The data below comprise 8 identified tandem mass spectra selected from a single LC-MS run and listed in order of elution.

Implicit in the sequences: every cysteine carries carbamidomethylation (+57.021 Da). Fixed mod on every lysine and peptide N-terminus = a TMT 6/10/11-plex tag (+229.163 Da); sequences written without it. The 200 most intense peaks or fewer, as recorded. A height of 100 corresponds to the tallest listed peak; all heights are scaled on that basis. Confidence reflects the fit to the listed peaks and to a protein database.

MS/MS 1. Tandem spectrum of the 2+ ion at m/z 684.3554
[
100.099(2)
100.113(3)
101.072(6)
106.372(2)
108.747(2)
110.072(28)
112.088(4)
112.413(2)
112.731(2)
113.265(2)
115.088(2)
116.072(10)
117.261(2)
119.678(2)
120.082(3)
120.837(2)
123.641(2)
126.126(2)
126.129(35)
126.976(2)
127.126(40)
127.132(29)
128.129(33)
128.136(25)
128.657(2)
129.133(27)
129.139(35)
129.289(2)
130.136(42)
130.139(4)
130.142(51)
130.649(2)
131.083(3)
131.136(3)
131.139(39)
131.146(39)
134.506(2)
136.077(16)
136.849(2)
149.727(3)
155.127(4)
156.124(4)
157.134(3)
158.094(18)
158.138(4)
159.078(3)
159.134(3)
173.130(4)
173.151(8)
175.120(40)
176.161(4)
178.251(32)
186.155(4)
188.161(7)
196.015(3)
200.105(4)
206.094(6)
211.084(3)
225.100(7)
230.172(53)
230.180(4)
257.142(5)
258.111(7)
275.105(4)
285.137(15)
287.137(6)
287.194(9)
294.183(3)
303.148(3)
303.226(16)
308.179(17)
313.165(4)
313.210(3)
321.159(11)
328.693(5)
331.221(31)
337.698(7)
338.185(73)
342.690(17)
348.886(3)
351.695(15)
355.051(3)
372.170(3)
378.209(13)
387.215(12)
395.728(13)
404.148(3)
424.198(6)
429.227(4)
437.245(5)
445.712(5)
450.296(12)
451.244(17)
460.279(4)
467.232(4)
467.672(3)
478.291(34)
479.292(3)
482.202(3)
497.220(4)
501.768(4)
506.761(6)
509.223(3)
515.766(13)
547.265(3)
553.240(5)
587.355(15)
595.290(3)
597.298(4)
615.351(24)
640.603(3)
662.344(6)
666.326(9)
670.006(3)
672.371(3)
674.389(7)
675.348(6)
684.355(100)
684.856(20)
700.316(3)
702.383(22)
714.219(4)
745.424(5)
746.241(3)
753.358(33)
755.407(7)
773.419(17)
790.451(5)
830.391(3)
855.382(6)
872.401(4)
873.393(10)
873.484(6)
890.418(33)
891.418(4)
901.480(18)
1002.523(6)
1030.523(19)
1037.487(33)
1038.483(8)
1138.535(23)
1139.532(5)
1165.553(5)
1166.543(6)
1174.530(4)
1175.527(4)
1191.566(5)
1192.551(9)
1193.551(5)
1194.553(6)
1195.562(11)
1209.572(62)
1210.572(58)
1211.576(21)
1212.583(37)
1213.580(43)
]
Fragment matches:
immonium Q	101.07
immonium H	110.07
immonium R-NH3	112.09
immonium F	120.08
reporter ion	126.13
reporter ion	126.13
reporter ion	127.13
reporter ion	127.13
reporter ion	128.13
reporter ion	128.14
reporter ion	129.13
reporter ion	129.14
reporter ion	130.14
reporter ion	130.14
reporter ion	130.14
internal SA-CO	131.08
reporter ion	131.14
reporter ion	131.14
reporter ion	131.15
immonium Y	136.08
y1-NH3	158.09
internal SA	159.08
y1	175.12
internal AQ	200.11
internal HS	225.10
whole tag	230.17
internal FH-CO	257.14
internal QE	258.11
internal FH	285.14
internal SAQ	287.14
a1	303.23
y2-NH3	321.16
b1	331.22
y2	338.19
b4-H2O²⁺	342.69
b4²⁺	351.70
internal FHS	372.17
b5-H2O²⁺	378.21
b5²⁺	387.22
internal HSAQ	424.20
y7²⁺	445.71
a2	450.30
b6²⁺	451.24
b2-H2O	460.28
y3	467.23
b2	478.29
b2 isotope	479.29
b7-H2O²⁺	506.76
b7²⁺	515.77
a3	587.36
y4	595.29
b8²⁺	597.30
b3	615.35
y5	666.33
a4	674.39
precursor-H2O²⁺	675.35
precursor²⁺	684.36
precursor²⁺ isotope	684.86
b4	702.38
a5	745.42
y6	753.36
b5-H2O	755.41
b5	773.42
y7-H2O	872.40
y7-NH3	873.39
a6	873.48
y7	890.42
y7 isotope	891.42
b6	901.48
a7	1002.52
b7	1030.52
y8	1037.49
y8 isotope	1038.48
Assignment: TFHSAQEYR
Match confidence: 99%
Alternative assignments: none found
PTMs: only the fixed ones | Mass error: +9.5 ppm | Protein: Putative anti-sigma regulatory factor, serine/threonine protein kinase (Dhaf_4432, B8FVN5) | Neutral mass: 1366.696 Da

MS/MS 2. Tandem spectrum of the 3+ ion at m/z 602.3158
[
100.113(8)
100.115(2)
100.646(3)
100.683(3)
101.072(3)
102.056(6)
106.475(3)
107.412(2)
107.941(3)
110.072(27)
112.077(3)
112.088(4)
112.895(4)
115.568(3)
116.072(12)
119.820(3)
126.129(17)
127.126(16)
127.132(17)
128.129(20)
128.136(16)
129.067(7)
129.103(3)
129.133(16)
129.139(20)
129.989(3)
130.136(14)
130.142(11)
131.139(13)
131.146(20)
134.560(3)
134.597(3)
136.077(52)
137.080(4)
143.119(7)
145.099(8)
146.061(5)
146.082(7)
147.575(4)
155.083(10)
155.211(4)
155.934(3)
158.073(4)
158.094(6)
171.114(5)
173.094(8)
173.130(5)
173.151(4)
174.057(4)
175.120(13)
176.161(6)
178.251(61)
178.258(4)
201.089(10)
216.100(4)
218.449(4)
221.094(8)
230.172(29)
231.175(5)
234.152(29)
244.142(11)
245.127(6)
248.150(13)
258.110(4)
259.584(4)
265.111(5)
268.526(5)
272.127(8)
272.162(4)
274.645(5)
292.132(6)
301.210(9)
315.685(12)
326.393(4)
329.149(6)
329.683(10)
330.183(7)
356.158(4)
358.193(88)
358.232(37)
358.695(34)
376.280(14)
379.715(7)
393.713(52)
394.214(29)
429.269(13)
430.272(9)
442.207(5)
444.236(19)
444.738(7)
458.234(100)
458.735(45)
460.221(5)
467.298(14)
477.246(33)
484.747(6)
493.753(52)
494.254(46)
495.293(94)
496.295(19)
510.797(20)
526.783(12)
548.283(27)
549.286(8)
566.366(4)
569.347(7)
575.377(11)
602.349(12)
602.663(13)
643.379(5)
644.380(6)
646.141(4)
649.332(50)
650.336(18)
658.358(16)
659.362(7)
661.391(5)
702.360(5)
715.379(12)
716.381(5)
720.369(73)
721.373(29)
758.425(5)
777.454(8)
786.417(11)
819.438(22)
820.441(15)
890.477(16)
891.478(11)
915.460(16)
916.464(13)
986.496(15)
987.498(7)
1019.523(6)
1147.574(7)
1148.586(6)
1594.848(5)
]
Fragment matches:
immonium Q	101.07
immonium E	102.06
immonium H	110.07
immonium R-NH3	112.09
reporter ion	126.13
reporter ion	127.13
reporter ion	127.13
reporter ion	128.13
reporter ion	128.14
internal GA	129.07
reporter ion	129.13
reporter ion	129.14
reporter ion	130.14
reporter ion	130.14
reporter ion	131.14
reporter ion	131.15
immonium Y	136.08
immonium Y isotope	137.08
internal AV-CO	143.12
internal AT-CO	145.10
internal AT-H2O	155.08
y1-NH3	158.09
internal AV	171.11
internal AT	173.09
y1	175.12
internal AE	201.09
internal GGT	216.10
internal YG	221.09
whole tag	230.17
whole tag isotope	231.18
y2-H2O	244.14
y2-NH3	245.13
b2²⁺	248.15
internal GAE	258.11
internal AEA	272.13
internal VAT	272.16
y6²⁺	274.65
internal YGA	292.13
internal GAEA	329.15
b3²⁺	329.68
b3²⁺ isotope	330.18
b4²⁺	358.19
b1	358.23
b4²⁺ isotope	358.70
b5²⁺	393.71
b5²⁺ isotope	394.21
b6²⁺	458.23
b6²⁺ isotope	458.74
y5-NH3	460.22
a2	467.30
y5	477.25
b7-H2O²⁺	484.75
b7²⁺	493.75
b7²⁺ isotope	494.25
b2	495.29
b2 isotope	496.30
y6	548.28
y6 isotope	549.29
y7	649.33
y7 isotope	650.34
b3	658.36
b3 isotope	659.36
y8-H2O	702.36
b4	715.38
b4 isotope	716.38
y8	720.37
y8 isotope	721.37
a5	758.43
b5	786.42
y9	819.44
y9 isotope	820.44
y10	890.48
y10 isotope	891.48
b6	915.46
b6 isotope	916.46
b7	986.50
b7 isotope	987.50
y11	1019.52
y13	1147.57
y13 isotope	1148.59
Assignment: QHYGAEAVATAGGTSR
Match confidence: 99%
Alternative assignments: none found
PTMs: only the fixed ones | Mass error: +10.5 ppm | Protein: Molybdopterin oxidoreductase (Dhaf_1886, B8FQN7) | Neutral mass: 1803.926 Da

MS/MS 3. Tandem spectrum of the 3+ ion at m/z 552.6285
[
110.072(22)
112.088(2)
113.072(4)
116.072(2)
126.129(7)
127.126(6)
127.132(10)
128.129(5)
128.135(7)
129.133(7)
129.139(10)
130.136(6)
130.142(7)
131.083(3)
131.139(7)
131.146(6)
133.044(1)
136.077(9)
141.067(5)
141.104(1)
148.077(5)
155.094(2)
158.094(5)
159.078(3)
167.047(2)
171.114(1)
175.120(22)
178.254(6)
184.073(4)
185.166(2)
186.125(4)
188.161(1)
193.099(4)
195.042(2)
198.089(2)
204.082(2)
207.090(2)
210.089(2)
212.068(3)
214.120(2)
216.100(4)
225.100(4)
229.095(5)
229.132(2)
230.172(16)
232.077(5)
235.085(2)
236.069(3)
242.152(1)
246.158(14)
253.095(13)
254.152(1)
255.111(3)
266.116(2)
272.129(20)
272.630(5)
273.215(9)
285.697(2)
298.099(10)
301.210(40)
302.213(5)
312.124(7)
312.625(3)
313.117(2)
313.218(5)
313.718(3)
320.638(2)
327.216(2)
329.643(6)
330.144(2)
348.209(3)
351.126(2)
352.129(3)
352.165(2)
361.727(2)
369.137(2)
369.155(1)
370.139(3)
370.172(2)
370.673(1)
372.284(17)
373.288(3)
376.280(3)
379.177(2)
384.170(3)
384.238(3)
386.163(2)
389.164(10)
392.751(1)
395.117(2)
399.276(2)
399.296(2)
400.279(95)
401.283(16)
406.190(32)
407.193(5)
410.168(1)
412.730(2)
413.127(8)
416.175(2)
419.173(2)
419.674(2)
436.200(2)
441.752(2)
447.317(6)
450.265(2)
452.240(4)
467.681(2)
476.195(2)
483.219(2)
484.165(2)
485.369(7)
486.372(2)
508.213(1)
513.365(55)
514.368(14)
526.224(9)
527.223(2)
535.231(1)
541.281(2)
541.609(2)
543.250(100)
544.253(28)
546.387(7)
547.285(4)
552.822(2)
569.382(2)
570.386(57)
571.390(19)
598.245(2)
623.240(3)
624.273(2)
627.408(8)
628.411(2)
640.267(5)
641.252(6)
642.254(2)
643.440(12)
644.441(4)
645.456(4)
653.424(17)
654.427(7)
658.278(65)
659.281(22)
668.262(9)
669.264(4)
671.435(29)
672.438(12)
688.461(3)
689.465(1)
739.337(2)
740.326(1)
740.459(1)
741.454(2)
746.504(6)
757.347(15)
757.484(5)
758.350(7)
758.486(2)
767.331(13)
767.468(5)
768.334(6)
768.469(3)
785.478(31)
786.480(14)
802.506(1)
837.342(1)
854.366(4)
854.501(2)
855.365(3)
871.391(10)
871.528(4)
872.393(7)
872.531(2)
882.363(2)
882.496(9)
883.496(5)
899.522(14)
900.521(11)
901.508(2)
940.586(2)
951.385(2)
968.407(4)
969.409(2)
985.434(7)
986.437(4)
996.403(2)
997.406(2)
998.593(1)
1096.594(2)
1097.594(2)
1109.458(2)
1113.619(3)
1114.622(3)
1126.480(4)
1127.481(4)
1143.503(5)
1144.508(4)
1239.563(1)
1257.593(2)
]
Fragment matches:
immonium H	110.07
immonium R-NH3	112.09
reporter ion	126.13
reporter ion	127.13
reporter ion	127.13
reporter ion	128.13
reporter ion	128.14
reporter ion	129.13
reporter ion	129.14
reporter ion	130.14
reporter ion	130.14
internal GT-CO	131.08
reporter ion	131.14
reporter ion	131.15
immonium C(cam)	133.04
internal GT-H2O	141.07
y1-NH3	158.09
internal GT	159.08
internal IG	171.11
y1	175.12
internal NV-CO	186.13
internal TN-H2O	198.09
internal CA-CO	204.08
internal NV	214.12
internal TN	216.10
internal DH-CO	225.10
internal NN	229.10
y2-NH3	229.13
whole tag	230.17
internal CA	232.08
y2	246.16
internal DH	253.10
y4²⁺	272.13
y4²⁺ isotope	272.63
a1	273.22
internal HC	298.10
b1	301.21
b1 isotope	302.21
y5-H2O²⁺	320.64
y5²⁺	329.64
internal TNN	330.14
internal VDH	352.17
internal HCA	369.14
y6-H2O²⁺	370.17
y6-H2O²⁺ isotope	370.67
a2	372.28
a2 isotope	373.29
y6²⁺	379.18
y3-NH3	389.16
b2	400.28
b2 isotope	401.28
y3	406.19
y3 isotope	407.19
internal DHC	413.13
y7²⁺	436.20
internal DHCA	484.17
a3	485.37
a3 isotope	486.37
b3	513.37
b3 isotope	514.37
y4-NH3	526.22
y4-NH3 isotope	527.22
y9-NH3²⁺	535.23
y4	543.25
y4 isotope	544.25
b4	570.39
b4 isotope	571.39
y5-H2O	640.27
y5-NH3	641.25
y5-NH3 isotope	642.25
a5	643.44
a5 isotope	644.44
b5-H2O	653.42
b5-H2O isotope	654.43
y5	658.28
y5 isotope	659.28
b5	671.44
b5 isotope	672.44
y6-H2O	739.34
y6-NH3	740.33
y6	757.35
a6	757.48
y6 isotope	758.35
a6 isotope	758.49
b6-H2O	767.47
b6-H2O isotope	768.47
b6	785.48
b6 isotope	786.48
y7-NH3	854.37
y7-NH3 isotope	855.37
y7	871.39
a7	871.53
y7 isotope	872.39
a7 isotope	872.53
b7-NH3	882.50
b7-NH3 isotope	883.50
b7	899.52
b7 isotope	900.52
y8-NH3	968.41
y8-NH3 isotope	969.41
y8	985.43
y8 isotope	986.44
b8	998.59
b9-NH3	1096.59
b9-NH3 isotope	1097.59
b9	1113.62
b9 isotope	1114.62
y10-NH3	1126.48
y10-NH3 isotope	1127.48
y10	1143.50
y10 isotope	1144.51
y11-NH3	1239.56
Assignment: AVIGTNNVDHCAR
Match confidence: 99%
Alternative assignments: none found
PTMs: only the fixed ones | Mass error: +13.5 ppm | Protein: Formate dehydrogenase, alpha subunit (Dhaf_1398, B8FNS9) | Neutral mass: 1654.864 Da

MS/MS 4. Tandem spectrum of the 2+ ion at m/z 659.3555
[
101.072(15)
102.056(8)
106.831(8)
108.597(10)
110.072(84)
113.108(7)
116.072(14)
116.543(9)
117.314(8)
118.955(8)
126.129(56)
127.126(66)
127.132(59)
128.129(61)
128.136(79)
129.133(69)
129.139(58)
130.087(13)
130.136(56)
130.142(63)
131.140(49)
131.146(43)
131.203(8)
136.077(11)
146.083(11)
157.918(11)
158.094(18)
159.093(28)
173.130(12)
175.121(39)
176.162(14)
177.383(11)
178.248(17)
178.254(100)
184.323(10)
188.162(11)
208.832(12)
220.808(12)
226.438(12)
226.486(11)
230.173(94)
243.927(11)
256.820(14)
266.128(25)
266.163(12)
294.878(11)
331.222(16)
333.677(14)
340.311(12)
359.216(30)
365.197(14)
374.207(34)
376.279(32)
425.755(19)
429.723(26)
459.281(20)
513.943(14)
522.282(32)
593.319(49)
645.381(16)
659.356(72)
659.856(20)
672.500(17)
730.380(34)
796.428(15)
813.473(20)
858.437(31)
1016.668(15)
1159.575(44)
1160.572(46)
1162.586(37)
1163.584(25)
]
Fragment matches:
immonium Q	101.07
immonium E	102.06
immonium H	110.07
reporter ion	126.13
reporter ion	127.13
reporter ion	127.13
reporter ion	128.13
reporter ion	128.14
reporter ion	129.13
reporter ion	129.14
reporter ion	130.14
reporter ion	130.14
reporter ion	131.14
reporter ion	131.15
immonium Y	136.08
y1-NH3	158.09
immonium W	159.09
y1	175.12
whole tag	230.17
a1	331.22
b1	359.22
internal HQV	365.20
b5²⁺	429.72
b2	522.28
b3	593.32
precursor²⁺	659.36
precursor²⁺ isotope	659.86
b4	730.38
y6	796.43
b5	858.44
Assignment: EYAHQVWR
Match confidence: 95%
Alternative assignments: none found
PTMs: only the fixed ones | Mass error: +10.3 ppm | Protein: Alpha-1,4 glucan phosphorylase (Dhaf_3199, B8G1G6) | Neutral mass: 1316.696 Da

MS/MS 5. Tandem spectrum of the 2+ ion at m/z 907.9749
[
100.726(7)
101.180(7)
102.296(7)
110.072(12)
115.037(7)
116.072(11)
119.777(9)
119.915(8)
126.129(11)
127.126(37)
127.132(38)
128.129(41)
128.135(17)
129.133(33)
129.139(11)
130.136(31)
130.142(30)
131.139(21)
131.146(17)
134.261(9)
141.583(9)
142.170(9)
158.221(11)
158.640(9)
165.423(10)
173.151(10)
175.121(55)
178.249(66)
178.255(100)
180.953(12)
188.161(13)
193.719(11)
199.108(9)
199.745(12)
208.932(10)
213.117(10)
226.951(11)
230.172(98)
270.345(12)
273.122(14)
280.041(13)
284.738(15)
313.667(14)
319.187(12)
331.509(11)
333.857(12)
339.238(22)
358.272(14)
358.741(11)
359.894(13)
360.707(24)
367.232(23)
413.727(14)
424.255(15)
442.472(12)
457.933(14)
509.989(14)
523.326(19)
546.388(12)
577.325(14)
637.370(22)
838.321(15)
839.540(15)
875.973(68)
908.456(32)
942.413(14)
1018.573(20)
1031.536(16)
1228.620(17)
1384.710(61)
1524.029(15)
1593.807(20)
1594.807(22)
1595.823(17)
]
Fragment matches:
immonium H	110.07
reporter ion	126.13
reporter ion	127.13
reporter ion	127.13
reporter ion	128.13
reporter ion	128.14
reporter ion	129.13
reporter ion	129.14
reporter ion	130.14
reporter ion	130.14
reporter ion	131.14
reporter ion	131.15
y1	175.12
whole tag	230.17
y2-NH3	273.12
a1	339.24
b1	367.23
b2	424.26
b3	523.33
b4	637.37
precursor-CH4SO²⁺	875.97
b8-CH4SO	1018.57
y9	1031.54
y11-CH4SO	1228.62
y13-CH4SO	1384.71
Assignment: HGVNM[Oxidation]LANICAVDR
Match confidence: 90%
Alternative assignments: none found
PTMs: oxidation on M5 | Mass error: +12.2 ppm | Protein: 4Fe-4S ferredoxin, iron-sulfur binding (Dhaf_0257, B8G0Q6) | Neutral mass: 1813.935 Da

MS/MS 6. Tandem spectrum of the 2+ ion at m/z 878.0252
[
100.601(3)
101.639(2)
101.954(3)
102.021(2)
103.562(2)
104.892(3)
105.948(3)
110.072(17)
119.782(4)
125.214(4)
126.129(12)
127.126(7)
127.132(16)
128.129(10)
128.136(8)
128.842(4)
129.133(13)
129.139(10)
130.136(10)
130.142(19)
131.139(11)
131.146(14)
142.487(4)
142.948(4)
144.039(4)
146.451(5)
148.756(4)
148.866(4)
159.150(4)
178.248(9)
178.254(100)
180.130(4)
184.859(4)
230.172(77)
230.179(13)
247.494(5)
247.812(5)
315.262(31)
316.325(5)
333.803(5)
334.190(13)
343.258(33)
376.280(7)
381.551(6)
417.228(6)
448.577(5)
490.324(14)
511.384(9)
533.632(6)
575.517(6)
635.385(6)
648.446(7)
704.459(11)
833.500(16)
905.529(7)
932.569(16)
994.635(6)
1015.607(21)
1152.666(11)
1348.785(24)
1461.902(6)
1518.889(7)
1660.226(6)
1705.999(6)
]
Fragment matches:
immonium H	110.07
reporter ion	126.13
reporter ion	127.13
reporter ion	127.13
reporter ion	128.13
reporter ion	128.14
reporter ion	129.13
reporter ion	129.14
reporter ion	130.14
reporter ion	130.14
reporter ion	131.14
reporter ion	131.15
whole tag	230.17
a1	315.26
internal PVH	334.19
b1	343.26
y1	376.28
y2	490.32
a3	511.38
y4	704.46
y5	833.50
y6	932.57
y7-CH4SO	1015.61
y8-CH4SO	1152.67
y10-CH4SO	1348.79
Assignment: IPVHM[Oxidation]VETINK
Match confidence: 99%
Alternative assignments: none found
PTMs: oxidation on M5 | Mass error: +10.9 ppm | Protein: RNA polymerase sigma factor SigA (sigA, B8FTY1) | Neutral mass: 1754.036 Da

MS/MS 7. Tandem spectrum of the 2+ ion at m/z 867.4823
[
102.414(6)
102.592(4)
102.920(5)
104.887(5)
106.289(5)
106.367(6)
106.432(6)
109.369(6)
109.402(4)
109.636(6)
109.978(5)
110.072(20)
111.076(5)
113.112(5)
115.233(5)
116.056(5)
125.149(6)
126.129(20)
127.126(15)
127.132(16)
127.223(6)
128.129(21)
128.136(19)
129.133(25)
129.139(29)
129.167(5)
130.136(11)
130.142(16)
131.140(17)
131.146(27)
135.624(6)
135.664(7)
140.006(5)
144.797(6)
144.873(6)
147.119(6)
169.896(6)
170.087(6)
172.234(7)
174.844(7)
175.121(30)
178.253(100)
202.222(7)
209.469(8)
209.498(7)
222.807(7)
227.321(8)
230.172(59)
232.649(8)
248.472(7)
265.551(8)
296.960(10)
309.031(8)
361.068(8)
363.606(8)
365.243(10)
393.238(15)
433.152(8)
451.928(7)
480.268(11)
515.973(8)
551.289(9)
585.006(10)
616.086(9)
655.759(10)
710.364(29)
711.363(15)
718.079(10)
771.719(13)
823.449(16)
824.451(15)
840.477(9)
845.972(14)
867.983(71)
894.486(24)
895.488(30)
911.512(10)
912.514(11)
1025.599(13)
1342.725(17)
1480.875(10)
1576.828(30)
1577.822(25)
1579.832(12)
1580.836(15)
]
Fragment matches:
immonium H	110.07
immonium H isotope	111.08
reporter ion	126.13
reporter ion	127.13
reporter ion	127.13
reporter ion	128.13
reporter ion	128.14
reporter ion	129.13
reporter ion	129.14
reporter ion	130.14
reporter ion	130.14
reporter ion	131.14
reporter ion	131.15
y1	175.12
whole tag	230.17
a1	365.24
b1	393.24
b2	480.27
b4	710.36
b4 isotope	711.36
b5	823.45
b5 isotope	824.45
y7	840.48
b6	894.49
y8	911.51
y8 isotope	912.51
Assignment: YSTELAHSINTIR
Match confidence: 99%
Alternative assignments: none found
PTMs: only the fixed ones | Mass error: +10.9 ppm | Protein: Glutamine synthetase catalytic region (Dhaf_1327, B8G265) | Neutral mass: 1732.950 Da

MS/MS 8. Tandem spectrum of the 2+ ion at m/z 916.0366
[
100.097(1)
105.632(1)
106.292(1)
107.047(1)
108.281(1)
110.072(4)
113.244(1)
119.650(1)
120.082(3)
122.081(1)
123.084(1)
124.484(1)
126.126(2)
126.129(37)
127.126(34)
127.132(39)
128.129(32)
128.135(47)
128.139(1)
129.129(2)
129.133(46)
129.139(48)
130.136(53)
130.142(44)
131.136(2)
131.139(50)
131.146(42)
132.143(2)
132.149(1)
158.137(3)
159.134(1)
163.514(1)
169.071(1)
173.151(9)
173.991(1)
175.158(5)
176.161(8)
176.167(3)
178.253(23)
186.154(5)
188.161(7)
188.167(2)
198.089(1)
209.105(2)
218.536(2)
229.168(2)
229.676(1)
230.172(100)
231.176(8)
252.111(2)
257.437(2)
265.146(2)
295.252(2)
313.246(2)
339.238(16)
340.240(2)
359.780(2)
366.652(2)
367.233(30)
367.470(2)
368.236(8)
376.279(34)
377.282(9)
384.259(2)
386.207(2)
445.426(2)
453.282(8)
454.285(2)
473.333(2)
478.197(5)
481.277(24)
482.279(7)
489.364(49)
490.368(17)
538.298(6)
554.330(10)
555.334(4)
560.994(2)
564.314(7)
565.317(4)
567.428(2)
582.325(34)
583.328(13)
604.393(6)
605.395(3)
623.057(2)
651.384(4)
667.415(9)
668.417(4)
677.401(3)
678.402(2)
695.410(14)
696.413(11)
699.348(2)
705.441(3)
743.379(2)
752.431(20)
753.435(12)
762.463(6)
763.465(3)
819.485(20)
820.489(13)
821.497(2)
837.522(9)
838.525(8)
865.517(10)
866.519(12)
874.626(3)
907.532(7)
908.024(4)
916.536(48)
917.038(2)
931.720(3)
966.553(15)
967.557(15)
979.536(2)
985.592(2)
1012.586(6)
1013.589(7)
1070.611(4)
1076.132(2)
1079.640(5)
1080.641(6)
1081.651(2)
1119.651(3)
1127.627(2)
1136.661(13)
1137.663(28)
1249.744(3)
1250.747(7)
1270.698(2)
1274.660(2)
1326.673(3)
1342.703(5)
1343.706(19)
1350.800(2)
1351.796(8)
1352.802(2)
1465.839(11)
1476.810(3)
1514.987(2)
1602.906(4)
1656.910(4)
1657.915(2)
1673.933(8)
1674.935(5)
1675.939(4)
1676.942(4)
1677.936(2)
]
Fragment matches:
immonium H	110.07
immonium F	120.08
reporter ion	126.13
reporter ion	126.13
reporter ion	127.13
reporter ion	127.13
reporter ion	128.13
reporter ion	128.14
reporter ion	128.14
reporter ion	129.13
reporter ion	129.13
reporter ion	129.14
reporter ion	130.14
reporter ion	130.14
reporter ion	131.14
reporter ion	131.14
reporter ion	131.15
reporter ion isotope	132.14
reporter ion isotope	132.15
whole tag	230.17
whole tag isotope	231.18
a1	339.24
a1 isotope	340.24
b1	367.23
b1 isotope	368.24
y1	376.28
y1 isotope	377.28
internal NTIG	386.21
a2	453.28
a2 isotope	454.29
b2	481.28
b2 isotope	482.28
y2	489.36
y2 isotope	490.37
a3	554.33
a3 isotope	555.33
b3-H2O	564.31
b3-H2O isotope	565.32
b3	582.33
b3 isotope	583.33
y3	604.39
y3 isotope	605.40
a4	667.42
a4 isotope	668.42
b4-H2O	677.40
b4-H2O isotope	678.40
b4	695.41
b4 isotope	696.41
y4	705.44
b5	752.43
b5 isotope	753.44
y5	762.46
y5 isotope	763.47
y6	819.49
y6 isotope	820.49
y6 2nd isotope	821.50
a6	837.52
a6 isotope	838.53
b6	865.52
y7	966.55
y7 isotope	967.56
b7	1012.59
b7 isotope	1013.59
y8	1079.64
y8 isotope	1080.64
y8 2nd isotope	1081.65
y9	1136.66
y10	1249.74
b11	1342.70
y11	1350.80
Assignment: HNTIGLFGGTDIK
Match confidence: 99%
Alternative assignments: none found
PTMs: only the fixed ones | Mass error: +9.9 ppm | Protein: Uncharacterized protein (Dhaf_0992, B8FYG5) | Neutral mass: 1830.059 Da

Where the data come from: Sample: Desulfitobacterium hafniense DCB-2. Protease used: trypsin. Spectra were recorded on Orbitrap Fusion Lumos using HCD fragmentation.